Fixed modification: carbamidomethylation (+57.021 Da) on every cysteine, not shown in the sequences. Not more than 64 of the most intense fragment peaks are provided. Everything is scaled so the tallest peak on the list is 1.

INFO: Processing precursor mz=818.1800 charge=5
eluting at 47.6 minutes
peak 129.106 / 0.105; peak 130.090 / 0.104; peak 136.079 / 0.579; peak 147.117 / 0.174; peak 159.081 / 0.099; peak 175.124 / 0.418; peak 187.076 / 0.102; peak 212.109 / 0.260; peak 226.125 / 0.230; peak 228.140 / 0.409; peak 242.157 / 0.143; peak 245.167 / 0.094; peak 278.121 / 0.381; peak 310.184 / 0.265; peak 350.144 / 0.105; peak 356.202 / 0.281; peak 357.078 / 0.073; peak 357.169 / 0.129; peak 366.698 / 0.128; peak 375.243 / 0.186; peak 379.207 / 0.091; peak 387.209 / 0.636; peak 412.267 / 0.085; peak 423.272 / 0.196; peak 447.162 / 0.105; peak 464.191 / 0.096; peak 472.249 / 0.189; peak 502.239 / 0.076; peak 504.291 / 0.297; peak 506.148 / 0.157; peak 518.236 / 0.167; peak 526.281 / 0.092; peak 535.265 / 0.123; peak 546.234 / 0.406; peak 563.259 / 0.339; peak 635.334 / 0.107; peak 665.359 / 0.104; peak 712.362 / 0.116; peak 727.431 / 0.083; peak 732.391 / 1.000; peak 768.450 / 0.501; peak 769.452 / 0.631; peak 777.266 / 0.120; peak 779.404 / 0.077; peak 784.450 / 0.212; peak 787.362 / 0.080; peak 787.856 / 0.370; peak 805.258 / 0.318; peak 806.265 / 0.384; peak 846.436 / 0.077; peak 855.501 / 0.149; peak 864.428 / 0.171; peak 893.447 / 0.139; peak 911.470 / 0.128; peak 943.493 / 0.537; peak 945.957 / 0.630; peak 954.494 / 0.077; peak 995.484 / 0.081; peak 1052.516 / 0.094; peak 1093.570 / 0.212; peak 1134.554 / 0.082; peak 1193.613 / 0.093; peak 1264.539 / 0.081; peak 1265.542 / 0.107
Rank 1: QREQENKSRPHSRGEYNVYSTFQSHEPEFDYLK isolated at M+1 - unlikely; alternatively QREQENKSRPHSRGEYN(+0.98)VYSTFQSHEPEFDYLK - unlikely; alternatively QREQEN(+0.98)KSRPHSRGEYNVYSTFQSHEPEFDYLK - unlikely; alternatively QREQENKSRPHSRGEYNVYSTFQ(+0.98)SHEPEFDYLK - unlikely
Neutral mass: 4085.864 Da (M+1 peak)
Assigned peaks for the leading candidate:
893.447: y7-H2O
995.484: y16²⁺

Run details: The specimen is from Homo sapiens. The fragments were produced by HCD.